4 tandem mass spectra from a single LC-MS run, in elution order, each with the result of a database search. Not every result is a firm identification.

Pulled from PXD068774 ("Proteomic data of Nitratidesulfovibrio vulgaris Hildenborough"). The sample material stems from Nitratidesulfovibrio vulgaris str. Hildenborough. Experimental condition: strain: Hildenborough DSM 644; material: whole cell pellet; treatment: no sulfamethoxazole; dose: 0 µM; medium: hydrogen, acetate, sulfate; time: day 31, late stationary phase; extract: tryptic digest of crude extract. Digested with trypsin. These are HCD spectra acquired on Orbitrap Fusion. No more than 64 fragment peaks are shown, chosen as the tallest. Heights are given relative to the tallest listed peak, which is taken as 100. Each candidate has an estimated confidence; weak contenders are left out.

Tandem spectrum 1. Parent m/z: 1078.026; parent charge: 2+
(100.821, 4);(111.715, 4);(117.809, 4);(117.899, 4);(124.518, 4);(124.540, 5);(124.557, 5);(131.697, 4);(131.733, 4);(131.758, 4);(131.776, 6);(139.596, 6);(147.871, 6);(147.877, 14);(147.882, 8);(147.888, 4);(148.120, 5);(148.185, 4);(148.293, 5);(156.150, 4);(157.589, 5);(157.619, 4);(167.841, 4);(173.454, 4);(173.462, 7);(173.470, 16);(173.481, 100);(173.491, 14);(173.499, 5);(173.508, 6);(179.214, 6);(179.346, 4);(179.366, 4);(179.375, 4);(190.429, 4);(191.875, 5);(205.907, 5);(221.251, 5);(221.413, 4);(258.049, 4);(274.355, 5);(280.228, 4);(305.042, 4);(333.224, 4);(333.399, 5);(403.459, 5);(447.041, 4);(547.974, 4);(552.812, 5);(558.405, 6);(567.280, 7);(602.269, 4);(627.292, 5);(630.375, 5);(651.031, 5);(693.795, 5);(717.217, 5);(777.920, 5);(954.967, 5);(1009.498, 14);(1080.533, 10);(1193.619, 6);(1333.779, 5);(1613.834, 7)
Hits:
* TSFPQC[Carbamidomethyl]QLIAGNVATYEGAK	0.60
* anything else	0.40
Fragment matches: [(567.280, "y5"), (1009.498, "y10"), (1080.533, "y11"), (1193.619, "y12")]

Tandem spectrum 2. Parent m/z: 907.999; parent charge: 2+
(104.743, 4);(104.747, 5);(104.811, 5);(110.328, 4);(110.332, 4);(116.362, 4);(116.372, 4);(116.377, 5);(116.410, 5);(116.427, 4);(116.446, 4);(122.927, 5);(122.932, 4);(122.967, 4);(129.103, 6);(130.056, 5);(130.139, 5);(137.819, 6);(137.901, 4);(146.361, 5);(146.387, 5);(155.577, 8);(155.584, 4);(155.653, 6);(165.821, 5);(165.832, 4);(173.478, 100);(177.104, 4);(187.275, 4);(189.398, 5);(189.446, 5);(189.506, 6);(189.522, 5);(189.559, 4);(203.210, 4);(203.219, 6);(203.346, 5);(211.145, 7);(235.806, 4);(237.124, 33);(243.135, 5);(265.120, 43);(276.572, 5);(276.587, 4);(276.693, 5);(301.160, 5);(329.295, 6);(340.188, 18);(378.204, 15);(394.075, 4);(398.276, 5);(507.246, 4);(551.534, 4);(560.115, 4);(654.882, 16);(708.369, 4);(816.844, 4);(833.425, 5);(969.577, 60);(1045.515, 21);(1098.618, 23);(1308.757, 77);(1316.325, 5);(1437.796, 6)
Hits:
* TYIEPIEPETVAAIIR	0.90
Calculated mass: 1813.9826 Da
Taxon: Nitratidesulfovibrio vulgaris
Fragment matches: [(211.145, "internal PI"), (237.124, "a2"), (243.135, "internal IE"), (265.120, "b2"), (340.188, "internal IEP"), (378.204, "b3"), (507.246, "b4"), (654.882, "y12++"), (969.577, "y9"), (1098.618, "y10"), (1308.757, "y12"), (1437.796, "y13")]

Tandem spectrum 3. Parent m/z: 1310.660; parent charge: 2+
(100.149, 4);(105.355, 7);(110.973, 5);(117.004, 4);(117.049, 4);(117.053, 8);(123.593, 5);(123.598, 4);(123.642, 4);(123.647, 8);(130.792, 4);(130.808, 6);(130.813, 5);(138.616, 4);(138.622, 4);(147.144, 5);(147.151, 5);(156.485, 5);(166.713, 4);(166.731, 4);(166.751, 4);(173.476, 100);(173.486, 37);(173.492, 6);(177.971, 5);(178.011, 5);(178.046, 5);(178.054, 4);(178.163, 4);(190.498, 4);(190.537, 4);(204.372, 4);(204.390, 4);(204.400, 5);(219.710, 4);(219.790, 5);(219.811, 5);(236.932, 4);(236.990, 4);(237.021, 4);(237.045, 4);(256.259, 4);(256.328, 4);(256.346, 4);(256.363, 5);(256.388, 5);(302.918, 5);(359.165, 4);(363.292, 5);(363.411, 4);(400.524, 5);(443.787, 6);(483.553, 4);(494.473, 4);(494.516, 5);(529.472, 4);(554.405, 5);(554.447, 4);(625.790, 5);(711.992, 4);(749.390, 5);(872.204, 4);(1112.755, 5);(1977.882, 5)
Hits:
* EIAQVGTISANSDSTIGNIIAEAMSK	0.60
* anything else	0.40
Fragment matches: [(749.390, "y7")]

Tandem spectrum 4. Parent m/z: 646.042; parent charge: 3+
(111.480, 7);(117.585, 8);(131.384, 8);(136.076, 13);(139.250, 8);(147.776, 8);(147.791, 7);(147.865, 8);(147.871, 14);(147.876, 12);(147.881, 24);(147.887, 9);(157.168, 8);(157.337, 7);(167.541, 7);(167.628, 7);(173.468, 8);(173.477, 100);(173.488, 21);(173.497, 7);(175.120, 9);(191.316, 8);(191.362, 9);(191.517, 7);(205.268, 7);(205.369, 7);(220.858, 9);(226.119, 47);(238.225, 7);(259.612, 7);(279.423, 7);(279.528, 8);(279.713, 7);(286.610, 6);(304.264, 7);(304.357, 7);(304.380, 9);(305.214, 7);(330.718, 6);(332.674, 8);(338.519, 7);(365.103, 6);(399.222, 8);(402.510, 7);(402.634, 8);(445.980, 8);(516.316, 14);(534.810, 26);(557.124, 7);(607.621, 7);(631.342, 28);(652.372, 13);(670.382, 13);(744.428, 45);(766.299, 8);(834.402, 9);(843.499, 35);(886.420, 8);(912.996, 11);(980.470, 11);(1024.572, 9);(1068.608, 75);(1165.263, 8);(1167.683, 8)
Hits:
* TAGVDLLVVPQVIDLVER	0.90
Calculated mass: 1935.1041 Da
Taxon: Nitratidesulfovibrio vulgaris
Fragment matches: [(175.120, "y1"), (516.316, "y4"), (534.810, "y9++"), (631.342, "y5"), (652.372, "b7-H2O"), (670.382, "b7"), (744.428, "y6"), (843.499, "y7"), (1068.608, "y9"), (1167.683, "y10")]